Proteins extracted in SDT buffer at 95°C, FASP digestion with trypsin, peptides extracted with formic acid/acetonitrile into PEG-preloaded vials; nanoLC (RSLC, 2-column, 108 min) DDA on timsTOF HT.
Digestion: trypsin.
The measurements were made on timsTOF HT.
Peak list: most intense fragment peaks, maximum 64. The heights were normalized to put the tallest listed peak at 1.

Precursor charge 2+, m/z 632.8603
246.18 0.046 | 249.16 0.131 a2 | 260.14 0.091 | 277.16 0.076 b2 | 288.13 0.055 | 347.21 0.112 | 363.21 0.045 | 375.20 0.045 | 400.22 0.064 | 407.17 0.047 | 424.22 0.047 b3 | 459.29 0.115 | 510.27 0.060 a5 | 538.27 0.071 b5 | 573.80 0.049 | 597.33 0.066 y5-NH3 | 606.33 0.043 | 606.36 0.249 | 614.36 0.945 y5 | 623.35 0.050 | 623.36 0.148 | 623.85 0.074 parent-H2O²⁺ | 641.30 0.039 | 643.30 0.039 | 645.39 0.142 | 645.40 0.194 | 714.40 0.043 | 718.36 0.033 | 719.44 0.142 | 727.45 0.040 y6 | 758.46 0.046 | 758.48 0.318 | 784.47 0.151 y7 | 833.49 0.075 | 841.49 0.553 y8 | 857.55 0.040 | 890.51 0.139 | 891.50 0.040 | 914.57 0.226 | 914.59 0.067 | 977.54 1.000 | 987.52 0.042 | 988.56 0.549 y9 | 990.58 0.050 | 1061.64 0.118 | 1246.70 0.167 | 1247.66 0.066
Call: YIFGGIPLTQR
P(correct): 99%
Modified residues: none
Molecular formula: C60H93N15O15
Calculated mass: 1263.6976 Da
Bond coverage: 5 of 10
Source protein: Uncharacterized protein (A0A6M4B9T0)
Location: 272-282
Neutral mass: 1263.706 Da
Termini: one end was not made by the enzyme